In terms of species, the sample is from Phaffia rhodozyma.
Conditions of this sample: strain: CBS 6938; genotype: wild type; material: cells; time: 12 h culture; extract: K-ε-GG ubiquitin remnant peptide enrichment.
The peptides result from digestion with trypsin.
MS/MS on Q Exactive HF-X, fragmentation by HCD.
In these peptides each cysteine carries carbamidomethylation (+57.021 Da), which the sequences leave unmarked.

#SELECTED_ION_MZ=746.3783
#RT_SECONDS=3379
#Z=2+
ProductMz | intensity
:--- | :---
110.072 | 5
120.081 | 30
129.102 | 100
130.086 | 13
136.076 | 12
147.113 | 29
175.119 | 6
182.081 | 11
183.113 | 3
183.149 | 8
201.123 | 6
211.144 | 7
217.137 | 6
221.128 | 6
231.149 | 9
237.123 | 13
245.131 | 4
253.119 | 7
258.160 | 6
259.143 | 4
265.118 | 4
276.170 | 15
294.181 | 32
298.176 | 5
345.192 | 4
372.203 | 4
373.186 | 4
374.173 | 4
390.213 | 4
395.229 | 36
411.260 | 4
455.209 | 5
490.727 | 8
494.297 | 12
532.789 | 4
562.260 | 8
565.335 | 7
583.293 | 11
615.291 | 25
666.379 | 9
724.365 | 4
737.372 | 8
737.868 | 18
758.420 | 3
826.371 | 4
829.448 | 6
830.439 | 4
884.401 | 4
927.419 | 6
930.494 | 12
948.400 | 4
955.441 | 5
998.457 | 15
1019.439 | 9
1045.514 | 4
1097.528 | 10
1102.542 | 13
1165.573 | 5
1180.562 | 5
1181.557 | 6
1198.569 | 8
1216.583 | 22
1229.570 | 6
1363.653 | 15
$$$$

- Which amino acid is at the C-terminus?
  Lysine, K.

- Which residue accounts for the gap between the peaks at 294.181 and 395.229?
  It works out to 101.048, which fits threonine (T) (residue mass 101.048).

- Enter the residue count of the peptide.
  Residue count: 13.

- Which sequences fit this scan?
  KFNGDTYTAVTFK
P(correct): 0.99
Lower-ranked matches: -

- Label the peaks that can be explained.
  y1+ (147.113), y2+ (294.181), y3+ (395.229), y4+ (494.297), y5+ (565.335), y6+ (666.379), y7+ (829.448), y8+ (930.494), y9+ (1045.514), y10+ (1102.542), y11+ (1216.583), y12+ (1363.653), b2+ (276.170), b3+ (390.213), b5+ (562.260), b7+ (826.371), b8+ (927.419), b9+ (998.457), b10+ (1097.528), b11+ (1198.569), y1-H2O+ (129.102), y1-NH3+ (130.086), b2-H2O+ (258.160), b2-NH3+ (259.143), b3-H2O+ (372.203), b3-NH3+ (373.186), b8-H2O++ (455.209), b9-H2O++ (490.727), b11-H2O+ (1180.562), b11-NH3+ (1181.557), parent-H2O++ (737.372), parent-NH3++ (737.868), int(VT-H2O) (183.113), int(VT) (201.123), int(TY-CO) (237.123), int(TY) (265.118), imm F (120.081), imm Y (136.076)

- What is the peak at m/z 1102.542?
  The peak at m/z 1102.542 comes from y10+, that is, the last 10 residues (GDTYTAVTFK), charge 1+.

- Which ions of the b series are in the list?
  b2, b3, b5, b7, b8, b9, b10 and b11.